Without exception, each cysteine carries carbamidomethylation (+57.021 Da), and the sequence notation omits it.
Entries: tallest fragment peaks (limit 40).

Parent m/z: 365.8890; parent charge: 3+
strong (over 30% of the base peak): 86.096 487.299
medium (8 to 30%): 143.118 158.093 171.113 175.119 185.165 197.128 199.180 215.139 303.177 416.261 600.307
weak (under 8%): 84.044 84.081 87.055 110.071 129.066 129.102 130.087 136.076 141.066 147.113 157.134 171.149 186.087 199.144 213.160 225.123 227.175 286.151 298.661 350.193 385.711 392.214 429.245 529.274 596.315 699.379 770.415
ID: LIVAVAHSSAK [confident, 99%]
Mods: none
Chemical formula: C49H86N14O14
Calculated mass: 1094.6448 Da
Share of listed intensity explained: 54%
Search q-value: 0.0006
Taxon: Helicobacter pylori
Neutral mass: 1094.645 Da
Residues the ladder does not order: S8-A10
Marked peaks: 147.113: y1+; 392.214: y4+; 529.274: y5+; 600.307: y6+; 699.379: y7+; 350.193: y7++; 770.415: y8+; 385.711: y8++; 227.175: b2+; 129.102: y1-H2O+; 130.087: y1-NH3+; 199.180: a2+; 143.118: int(VA-CO); 171.113: int(VA); 185.165: int(IV-CO); 213.160: int(IV); 84.081: imm. K-NH3; 86.096: imm. L/I; 110.071: imm. H

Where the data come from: Experimental condition: organism: Helicobacter pylori. Proteins were subjected to digestion with trypsin.